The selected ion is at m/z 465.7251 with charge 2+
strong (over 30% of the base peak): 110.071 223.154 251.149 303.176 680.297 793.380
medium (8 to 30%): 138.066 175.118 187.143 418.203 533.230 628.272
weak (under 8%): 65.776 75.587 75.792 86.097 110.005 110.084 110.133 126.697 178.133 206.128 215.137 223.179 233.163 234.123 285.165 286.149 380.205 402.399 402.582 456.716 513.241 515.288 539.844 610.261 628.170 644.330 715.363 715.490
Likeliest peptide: HLFDDQR (prob. 0.99)
Chemical formula: C40H59N13O13 | Precursor error: +0.1 ppm | Explained intensity: 87% | Bonds covered: 6 of 6 | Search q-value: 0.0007 | Peptide ends: one end was not made by the enzyme | Order not shown by the fragments: none
Peak assignments: imm(L/I) (86.097), imm(H) (110.071), y1 (175.118), a2 (223.154), b2 (251.149), y2-H2O (285.165), y2-NH3 (286.149), y2 (303.176), b3-H2O (380.205), y3 (418.203), p-H2O^2 (456.716), b4 (513.241), y4 (533.230), b5-H2O (610.261), b5 (628.272), y5 (680.297), y6 (793.380)

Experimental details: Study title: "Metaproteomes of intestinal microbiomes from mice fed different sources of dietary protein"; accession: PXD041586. Experimental condition: strain: C57BL/6J; material: feces; treatment: 20% casein protein diet. Digest: trypsin. Instrument: Q Exactive HF (fragmentation by HCD).